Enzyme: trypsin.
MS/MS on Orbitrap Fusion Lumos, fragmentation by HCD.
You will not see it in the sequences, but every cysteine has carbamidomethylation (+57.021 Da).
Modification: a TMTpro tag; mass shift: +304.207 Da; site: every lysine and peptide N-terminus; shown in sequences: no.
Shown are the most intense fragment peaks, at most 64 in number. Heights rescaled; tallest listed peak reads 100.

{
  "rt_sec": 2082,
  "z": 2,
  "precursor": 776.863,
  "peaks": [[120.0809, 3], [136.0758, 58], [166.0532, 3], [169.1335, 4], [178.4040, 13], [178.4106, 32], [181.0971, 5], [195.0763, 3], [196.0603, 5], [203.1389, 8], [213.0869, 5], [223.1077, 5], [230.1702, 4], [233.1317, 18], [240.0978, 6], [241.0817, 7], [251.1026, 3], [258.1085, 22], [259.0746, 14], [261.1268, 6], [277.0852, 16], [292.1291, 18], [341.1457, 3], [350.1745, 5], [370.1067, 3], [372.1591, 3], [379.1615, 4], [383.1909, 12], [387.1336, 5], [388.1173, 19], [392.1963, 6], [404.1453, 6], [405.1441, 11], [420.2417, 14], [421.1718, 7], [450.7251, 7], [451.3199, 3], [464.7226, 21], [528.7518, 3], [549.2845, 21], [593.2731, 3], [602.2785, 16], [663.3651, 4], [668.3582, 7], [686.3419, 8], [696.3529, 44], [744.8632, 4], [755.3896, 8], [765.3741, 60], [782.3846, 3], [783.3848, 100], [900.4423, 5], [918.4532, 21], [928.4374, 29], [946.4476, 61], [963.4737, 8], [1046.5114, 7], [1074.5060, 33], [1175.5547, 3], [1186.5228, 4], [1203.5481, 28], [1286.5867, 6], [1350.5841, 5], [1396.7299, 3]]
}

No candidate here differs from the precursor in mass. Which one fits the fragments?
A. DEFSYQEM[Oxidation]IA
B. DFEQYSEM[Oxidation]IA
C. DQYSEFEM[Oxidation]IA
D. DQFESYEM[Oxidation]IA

(A)
The matched b and y ions number 10 for A, 7 for B, 6 for C and 6 for D.

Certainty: very strong
Identified fragments:
- 203.14: y2
- 350.17: y3
- 420.24: b1
- 549.28: b2
- 696.35: b3
- 783.38: b4
- 946.45: b5
- 1074.51: b6
- 1203.55: b7
- 1350.58: b8
- 765.37: b4-18
- 928.44: b5-18
- 1186.52: b7-17
- 1286.59: b8-64
- 668.36: a3
- 755.39: a4
- 918.45: a5
- 1046.51: a6
- 1175.55: a7
- 744.86: precursor-64(2+)
- 223.11: SY-28 internal
- 233.13: M[Oxidation]I-28 internal
- 240.10: QE-18 internal
- 251.10: SY internal
- 258.11: QE internal
- 259.07: EM[Oxidation]-18 internal
- 261.13: M[Oxidation]I internal
- 277.09: EM[Oxidation] internal
- 292.13: YQ internal
- 379.16: SYQ internal
- 387.13: QEM[Oxidation]-18 internal
- 405.14: QEM[Oxidation] internal
- 421.17: YQE internal
- 120.08: imm F
- 136.08: imm Y